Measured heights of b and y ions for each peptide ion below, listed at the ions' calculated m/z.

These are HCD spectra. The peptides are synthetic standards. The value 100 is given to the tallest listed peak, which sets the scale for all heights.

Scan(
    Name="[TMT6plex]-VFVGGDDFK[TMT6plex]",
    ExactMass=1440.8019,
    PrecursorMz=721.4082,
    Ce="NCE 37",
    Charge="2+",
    peakList=[
    (329.239,93,"b1"),
    (376.276,33,"y1"),
    (476.307,83,"b2"),
    (523.344,100,"y2"),
    (575.375,39,"b3"),
    (632.397,12,"b4"),
    (638.371,39,"y3"),
    (689.418,6,"b5"),
    (753.398,7,"y4"),
    (804.445,25,"b6"),
    (810.419,14,"y5"),
    (867.441,62,"y6"),
    (919.472,51,"b7"),
    (966.509,30,"y7"),
    (1066.541,9,"b8"),
    (1113.578,56,"y8")
]
)

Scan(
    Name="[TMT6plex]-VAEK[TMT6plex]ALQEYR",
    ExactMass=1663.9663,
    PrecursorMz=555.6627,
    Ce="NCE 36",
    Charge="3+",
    peakList=[
    (175.119,57,"y1"),
    (329.239,16,"b1"),
    (338.182,100,"y2"),
    (400.276,6,"b2"),
    (443.792,13,"b4 2+"),
    (467.225,2,"y3"),
    (479.310,28,"b5 2+"),
    (529.318,9,"b3"),
    (535.852,38,"b6 2+"),
    (568.835,10,"y7 2+"),
    (595.283,3,"y4"),
    (599.882,38,"b7 2+"),
    (633.356,4,"y8 2+"),
    (664.403,73,"b8 2+"),
    (668.875,23,"y9 2+"),
    (708.367,4,"y5"),
    (745.935,13,"b9 2+"),
    (779.405,4,"y6")
]
)

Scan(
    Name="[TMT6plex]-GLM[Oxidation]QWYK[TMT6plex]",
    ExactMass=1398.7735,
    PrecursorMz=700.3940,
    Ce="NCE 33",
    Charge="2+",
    peakList=[
    (287.192,49,"b1"),
    (376.276,100,"y1"),
    (400.276,80,"b2"),
    (539.339,87,"y2"),
    (547.311,22,"b3"),
    (675.370,26,"b4"),
    (725.418,58,"y3"),
    (853.477,29,"y4"),
    (861.449,11,"b5"),
    (1000.512,8,"y5"),
    (1024.512,11,"b6")
]
)